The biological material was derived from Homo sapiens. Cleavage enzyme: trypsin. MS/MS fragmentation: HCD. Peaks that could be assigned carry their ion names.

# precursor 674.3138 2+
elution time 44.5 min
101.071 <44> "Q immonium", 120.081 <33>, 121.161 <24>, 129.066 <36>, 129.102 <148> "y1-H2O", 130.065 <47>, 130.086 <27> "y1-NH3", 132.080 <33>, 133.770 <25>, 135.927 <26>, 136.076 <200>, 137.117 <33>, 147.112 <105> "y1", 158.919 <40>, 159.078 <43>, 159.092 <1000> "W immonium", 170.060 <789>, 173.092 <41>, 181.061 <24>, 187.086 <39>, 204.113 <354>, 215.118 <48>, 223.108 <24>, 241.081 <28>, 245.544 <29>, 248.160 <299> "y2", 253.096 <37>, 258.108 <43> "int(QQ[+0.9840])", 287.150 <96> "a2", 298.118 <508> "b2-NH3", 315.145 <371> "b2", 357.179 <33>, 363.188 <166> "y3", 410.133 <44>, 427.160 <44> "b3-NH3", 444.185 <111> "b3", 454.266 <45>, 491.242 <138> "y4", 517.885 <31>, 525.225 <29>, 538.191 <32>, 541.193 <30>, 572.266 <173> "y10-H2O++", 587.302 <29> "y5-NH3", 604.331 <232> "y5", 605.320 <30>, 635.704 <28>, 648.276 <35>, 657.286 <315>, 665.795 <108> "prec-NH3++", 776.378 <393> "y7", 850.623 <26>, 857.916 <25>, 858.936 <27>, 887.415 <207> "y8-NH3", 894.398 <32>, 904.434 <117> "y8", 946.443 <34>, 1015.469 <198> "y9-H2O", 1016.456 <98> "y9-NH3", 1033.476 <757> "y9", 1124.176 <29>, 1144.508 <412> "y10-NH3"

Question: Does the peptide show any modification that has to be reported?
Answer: Yes. To report: deamidation on Q3.

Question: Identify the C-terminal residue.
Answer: K, lysine.

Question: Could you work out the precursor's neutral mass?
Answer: By the relation M = (m/z − 1.00728) × 2, M is 1346.613 Da.

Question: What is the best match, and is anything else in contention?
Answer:
  WQQ[+0.9840]QGDLQDTK (99%)

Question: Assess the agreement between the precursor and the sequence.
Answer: Error +2.1 ppm vs. calculated m/z 674.3124.

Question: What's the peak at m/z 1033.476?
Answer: That peak, m/z 1033.476, is y9: the last 9 residues (QQGDLQDTK), charge 1+.